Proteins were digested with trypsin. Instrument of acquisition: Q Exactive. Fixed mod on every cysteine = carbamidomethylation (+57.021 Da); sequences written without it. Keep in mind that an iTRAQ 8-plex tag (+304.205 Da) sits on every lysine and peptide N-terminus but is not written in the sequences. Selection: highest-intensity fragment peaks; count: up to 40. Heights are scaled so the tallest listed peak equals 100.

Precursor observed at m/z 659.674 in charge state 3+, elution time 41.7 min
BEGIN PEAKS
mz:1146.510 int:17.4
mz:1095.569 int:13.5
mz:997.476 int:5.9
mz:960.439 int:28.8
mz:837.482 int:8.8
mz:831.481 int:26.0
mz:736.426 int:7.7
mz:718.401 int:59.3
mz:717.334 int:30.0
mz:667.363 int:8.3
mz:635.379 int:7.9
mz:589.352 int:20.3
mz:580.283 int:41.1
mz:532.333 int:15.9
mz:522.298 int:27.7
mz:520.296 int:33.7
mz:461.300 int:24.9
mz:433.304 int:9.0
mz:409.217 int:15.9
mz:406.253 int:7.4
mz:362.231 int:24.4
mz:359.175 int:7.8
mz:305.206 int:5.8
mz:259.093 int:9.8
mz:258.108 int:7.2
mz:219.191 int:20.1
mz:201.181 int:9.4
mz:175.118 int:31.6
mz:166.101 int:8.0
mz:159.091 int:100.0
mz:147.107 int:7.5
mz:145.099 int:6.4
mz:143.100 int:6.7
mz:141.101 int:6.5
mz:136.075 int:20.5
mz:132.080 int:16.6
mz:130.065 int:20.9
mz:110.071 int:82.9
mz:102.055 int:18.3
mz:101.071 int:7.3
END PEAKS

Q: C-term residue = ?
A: Arginine, R.

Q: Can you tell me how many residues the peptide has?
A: It has 15 residues.

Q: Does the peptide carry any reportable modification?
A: Negative.

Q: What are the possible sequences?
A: GVAGEIWGWHGQGYR (highly likely)

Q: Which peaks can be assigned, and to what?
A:
| m/z | ion |
|---|---|
| 159.09 | Imm-W |
| 110.07 | Imm-H |
| 718.40 | b5 |
| 580.28 | y5 |
| 175.12 | y1 |
| 717.33 | y6 |
| 960.44 | y8 |
| 831.48 | b6 |
| 461.30 | b2 |
| 362.23 | b1 |
| 136.08 | Imm-Y |
| 589.35 | b4 |
| 102.06 | Imm-E |
| 1146.51 | y9 |
| 532.33 | b3 |
| 433.30 | a2 |
| 359.18 | y6^2 |
| 101.07 | Imm-Q |
| 258.11 | AGE internal |

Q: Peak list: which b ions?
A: b1, b2, b3, b4, b5 and b6.

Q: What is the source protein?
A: Coagulation factor VIII (W8FUX1), residues 180 to 194.

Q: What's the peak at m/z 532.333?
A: m/z 532.333 is due to b3, that is, the first 3 residues (GVA), charge 1+.

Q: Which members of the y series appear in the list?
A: y1, y5, y6, y8 and y9.